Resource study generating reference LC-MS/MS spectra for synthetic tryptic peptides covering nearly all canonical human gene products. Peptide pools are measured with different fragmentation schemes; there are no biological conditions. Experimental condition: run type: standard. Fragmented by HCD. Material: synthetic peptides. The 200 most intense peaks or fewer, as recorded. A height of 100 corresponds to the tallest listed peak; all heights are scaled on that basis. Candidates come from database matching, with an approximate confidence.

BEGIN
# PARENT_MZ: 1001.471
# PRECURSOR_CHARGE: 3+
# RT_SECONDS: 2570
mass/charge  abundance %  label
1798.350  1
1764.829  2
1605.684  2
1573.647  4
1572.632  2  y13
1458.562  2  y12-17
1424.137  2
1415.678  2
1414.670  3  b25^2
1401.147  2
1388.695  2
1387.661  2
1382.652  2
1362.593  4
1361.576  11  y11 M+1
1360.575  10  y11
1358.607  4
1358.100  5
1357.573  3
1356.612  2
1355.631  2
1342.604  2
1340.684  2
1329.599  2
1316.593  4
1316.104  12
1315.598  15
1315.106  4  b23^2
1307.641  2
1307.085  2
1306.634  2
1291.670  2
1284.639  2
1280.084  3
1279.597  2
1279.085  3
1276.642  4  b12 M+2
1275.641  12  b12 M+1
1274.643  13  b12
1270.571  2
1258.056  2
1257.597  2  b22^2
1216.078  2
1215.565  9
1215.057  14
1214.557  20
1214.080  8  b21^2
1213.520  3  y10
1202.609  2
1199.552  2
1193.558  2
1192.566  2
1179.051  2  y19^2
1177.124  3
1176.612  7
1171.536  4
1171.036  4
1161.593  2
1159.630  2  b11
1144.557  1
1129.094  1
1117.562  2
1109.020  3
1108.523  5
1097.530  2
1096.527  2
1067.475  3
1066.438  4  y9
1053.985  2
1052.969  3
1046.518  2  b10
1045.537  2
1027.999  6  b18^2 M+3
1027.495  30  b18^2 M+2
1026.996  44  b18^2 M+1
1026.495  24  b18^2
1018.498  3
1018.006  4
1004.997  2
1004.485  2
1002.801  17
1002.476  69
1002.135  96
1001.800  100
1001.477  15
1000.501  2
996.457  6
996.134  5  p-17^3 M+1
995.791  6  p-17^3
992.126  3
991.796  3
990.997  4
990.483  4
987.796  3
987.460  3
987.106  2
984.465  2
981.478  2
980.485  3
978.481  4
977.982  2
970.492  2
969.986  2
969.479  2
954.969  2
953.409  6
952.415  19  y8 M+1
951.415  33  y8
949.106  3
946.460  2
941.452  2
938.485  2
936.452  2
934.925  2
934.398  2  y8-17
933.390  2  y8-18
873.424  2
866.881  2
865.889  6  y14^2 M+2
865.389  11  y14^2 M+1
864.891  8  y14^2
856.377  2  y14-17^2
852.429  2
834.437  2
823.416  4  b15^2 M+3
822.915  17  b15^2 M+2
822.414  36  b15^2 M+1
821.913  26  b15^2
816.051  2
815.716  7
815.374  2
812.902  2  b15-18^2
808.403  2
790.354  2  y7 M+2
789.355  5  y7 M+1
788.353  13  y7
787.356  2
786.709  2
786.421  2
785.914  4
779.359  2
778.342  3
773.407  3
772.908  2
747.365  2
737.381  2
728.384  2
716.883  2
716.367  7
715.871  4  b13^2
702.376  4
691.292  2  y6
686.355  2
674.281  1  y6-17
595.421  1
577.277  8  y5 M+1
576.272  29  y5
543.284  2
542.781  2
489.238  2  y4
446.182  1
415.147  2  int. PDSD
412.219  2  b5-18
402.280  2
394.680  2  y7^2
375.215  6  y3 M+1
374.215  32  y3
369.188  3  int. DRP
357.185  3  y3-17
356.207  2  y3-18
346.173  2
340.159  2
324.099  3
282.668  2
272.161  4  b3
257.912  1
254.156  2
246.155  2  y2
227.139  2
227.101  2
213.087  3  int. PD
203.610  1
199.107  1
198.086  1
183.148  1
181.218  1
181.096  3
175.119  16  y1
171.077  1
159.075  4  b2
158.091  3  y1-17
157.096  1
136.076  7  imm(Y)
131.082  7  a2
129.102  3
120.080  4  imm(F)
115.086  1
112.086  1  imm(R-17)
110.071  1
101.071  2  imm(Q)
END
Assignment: SALGTESPRFLDRPDFFDYPDSDQAR (0.99)
Theoretical neutral mass: 3001.3842 Da
Matched intensity: 44%
Backbone bonds with an ion: 18 of 25
Residues the ladder does not order: S1-A2, G4-S7, P8-F10, P14-D15